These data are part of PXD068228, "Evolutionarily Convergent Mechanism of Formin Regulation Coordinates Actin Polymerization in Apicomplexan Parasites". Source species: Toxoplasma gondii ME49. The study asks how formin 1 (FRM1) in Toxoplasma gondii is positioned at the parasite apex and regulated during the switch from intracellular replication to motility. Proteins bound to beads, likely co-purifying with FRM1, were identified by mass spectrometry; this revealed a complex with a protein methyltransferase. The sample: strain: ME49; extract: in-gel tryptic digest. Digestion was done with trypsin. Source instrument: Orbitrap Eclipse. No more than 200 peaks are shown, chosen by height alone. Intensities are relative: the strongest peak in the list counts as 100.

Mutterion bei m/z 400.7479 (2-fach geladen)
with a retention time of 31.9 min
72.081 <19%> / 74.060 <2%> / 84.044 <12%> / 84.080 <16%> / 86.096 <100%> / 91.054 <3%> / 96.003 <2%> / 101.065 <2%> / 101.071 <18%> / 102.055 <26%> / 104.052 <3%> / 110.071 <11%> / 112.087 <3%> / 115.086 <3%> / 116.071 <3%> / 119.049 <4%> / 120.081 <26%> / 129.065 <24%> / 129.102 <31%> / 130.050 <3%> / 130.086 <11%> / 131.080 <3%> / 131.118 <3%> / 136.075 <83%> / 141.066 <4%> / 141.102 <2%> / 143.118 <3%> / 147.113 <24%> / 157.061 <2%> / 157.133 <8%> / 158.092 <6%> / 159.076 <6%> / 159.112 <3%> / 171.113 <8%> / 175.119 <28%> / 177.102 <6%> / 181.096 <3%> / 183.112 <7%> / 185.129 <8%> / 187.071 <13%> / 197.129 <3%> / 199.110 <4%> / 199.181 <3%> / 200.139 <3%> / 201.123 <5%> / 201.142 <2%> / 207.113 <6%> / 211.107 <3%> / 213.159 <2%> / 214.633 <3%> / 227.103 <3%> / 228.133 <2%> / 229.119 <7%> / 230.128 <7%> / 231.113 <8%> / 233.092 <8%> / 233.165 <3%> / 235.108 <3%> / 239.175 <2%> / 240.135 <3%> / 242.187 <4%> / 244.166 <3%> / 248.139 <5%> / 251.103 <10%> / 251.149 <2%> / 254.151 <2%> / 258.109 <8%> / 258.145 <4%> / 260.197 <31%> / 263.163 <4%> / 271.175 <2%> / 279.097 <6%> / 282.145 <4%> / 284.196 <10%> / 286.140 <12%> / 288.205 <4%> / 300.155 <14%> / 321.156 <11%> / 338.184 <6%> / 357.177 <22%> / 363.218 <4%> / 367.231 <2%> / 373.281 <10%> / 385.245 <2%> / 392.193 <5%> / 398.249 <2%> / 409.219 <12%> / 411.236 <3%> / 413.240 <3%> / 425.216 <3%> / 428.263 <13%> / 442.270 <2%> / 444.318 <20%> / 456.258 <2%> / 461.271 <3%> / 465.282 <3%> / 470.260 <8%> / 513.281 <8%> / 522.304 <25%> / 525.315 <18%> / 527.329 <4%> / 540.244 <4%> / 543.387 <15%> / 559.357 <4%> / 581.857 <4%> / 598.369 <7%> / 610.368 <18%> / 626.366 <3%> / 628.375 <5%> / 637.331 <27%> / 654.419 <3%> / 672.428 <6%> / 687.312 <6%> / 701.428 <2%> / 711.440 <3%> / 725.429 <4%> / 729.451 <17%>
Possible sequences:
#1 AGEVAILK (near certain, 99%)
Formula: C36H65N9O11 | Monoisotopic mass: 799.4804 Da | Bond coverage: 7 of 7 | Measured neutral mass: 799.481 Da
Peaks accounted for: 147.113 (y_1) | 260.197 (y_2) | 373.281 (y_3) | 444.318 (y_4) | 543.387 (y_5) | 672.428 (y_6) | 729.451 (y_7) | 129.065 (b_2) | 258.109 (b_3) | 357.177 (b_4) | 129.102 (y_1-H2O) | 130.086 (y_1-NH3) | 242.187 (y_2-H2O) | 654.419 (y_6-H2O) | 711.440 (y_7-H2O) | 101.071 (a_2) | 282.145 (internal EVA-H2O) | 284.196 (internal VAI) | 286.140 (internal GEV) | 300.155 (internal EVA) | 413.240 (internal EVAI) | 72.081 (immonium V) | 84.044 (immonium E-H2O) | 84.080 (immonium K-NH3) | 86.096 (immonium L/I) | 102.055 (immonium E)
Apparently also in the isolation window: LRGEGILSVQK (3+, m/z 400.58): 456.258 (b_4) | 461.271 (y_4) | 513.281 (b_5) | 626.366 (b_6)